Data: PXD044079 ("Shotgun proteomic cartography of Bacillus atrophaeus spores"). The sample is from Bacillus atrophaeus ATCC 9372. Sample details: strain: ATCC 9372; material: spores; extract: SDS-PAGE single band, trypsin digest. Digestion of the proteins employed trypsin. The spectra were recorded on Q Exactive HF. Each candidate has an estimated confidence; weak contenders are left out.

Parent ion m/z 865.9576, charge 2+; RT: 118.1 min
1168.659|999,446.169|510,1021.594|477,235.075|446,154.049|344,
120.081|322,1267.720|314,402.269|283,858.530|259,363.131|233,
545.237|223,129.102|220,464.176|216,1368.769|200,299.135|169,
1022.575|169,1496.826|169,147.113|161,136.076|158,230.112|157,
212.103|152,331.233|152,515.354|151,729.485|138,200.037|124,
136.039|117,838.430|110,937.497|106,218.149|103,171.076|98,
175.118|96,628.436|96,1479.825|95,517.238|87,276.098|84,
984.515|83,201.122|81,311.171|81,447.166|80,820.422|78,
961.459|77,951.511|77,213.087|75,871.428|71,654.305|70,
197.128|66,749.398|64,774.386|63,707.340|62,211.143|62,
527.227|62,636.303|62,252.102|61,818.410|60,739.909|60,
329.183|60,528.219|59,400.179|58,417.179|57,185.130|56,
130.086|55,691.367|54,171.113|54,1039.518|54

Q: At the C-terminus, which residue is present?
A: Lysine (K).

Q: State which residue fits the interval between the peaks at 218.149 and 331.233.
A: The gap amounts to 113.084; the matching residue is leucine or isoleucine (L/I) at residue mass 113.084.

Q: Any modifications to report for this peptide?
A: The answer is yes: oxidation on M2.

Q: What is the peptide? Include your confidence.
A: SM[Oxidation]QTVFYETLLALAK [99%]

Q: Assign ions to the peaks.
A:
- imm F, 120.081
- y1-H2O, 129.102
- y1-NH3, 130.086
- imm Y, 136.076
- y1, 147.113
- b2-CH4SO, 171.076
- internal-LA, 185.130
- y2-NH3, 201.122
- internal-QT-H2O, 212.103
- y2, 218.149
- internal-QT, 230.112
- b2, 235.075
- internal-M[Oxidation]Q, 276.098
- b3-CH4SO, 299.135
- internal-QTV-H2O, 311.171
- internal-QTV, 329.183
- y3, 331.233
- b3, 363.131
- b4-CH4SO, 400.179
- y4, 402.269
- b4-H2O, 446.169
- b4, 464.176
- y5, 515.354
- b5-H2O, 545.237
- y6, 628.436
- y7, 729.485
- y13-H2O^2, 739.909
- y8, 858.530
- y9, 1021.594
- y10, 1168.659
- y11, 1267.720
- y12, 1368.769
- y13-NH3, 1479.825
- y13, 1496.826